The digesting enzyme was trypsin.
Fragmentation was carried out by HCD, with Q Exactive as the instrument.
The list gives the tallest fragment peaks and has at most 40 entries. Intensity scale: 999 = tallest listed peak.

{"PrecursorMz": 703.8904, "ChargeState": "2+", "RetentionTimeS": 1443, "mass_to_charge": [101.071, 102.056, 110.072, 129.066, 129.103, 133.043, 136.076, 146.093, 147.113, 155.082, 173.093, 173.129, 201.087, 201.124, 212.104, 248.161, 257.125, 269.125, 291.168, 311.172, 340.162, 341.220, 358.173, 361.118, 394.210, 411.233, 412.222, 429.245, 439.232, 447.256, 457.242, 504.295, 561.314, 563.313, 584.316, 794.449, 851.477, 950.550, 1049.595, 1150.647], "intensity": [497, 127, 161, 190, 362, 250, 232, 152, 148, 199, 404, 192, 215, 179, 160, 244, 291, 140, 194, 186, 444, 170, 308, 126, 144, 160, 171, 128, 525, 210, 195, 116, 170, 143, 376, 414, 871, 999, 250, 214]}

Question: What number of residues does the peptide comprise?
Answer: Peptide length = 15 residues.

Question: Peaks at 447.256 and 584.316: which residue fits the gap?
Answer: The gap comes to 137.060. The residue that fits is histidine (H), residue mass 137.059.

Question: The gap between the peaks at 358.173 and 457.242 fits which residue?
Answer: It works out to 99.069, which fits valine (V) (residue mass 99.068).

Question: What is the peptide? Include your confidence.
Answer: AGQTVVGPIHGVSGK (confidence 99%)

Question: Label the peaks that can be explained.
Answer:
ion	m/z
a2	101.071
H immonium	110.072
b2	129.066
y1-H2O	129.103
y1	147.113
int. GP	155.082
int. TV-CO	173.129
int. TV	201.124
b3	257.125
y3	291.168
b4-H2O	340.162
b4	358.173
y5-H2O	429.245
b5-H2O	439.232
y5	447.256
b5	457.242
int. PIHGV	504.295
y6	584.316
y8	794.449
y9	851.477
y10	950.550
y12	1150.647

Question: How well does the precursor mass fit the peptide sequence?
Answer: The m/z calculates to 703.8912, so the error is -1.1 ppm.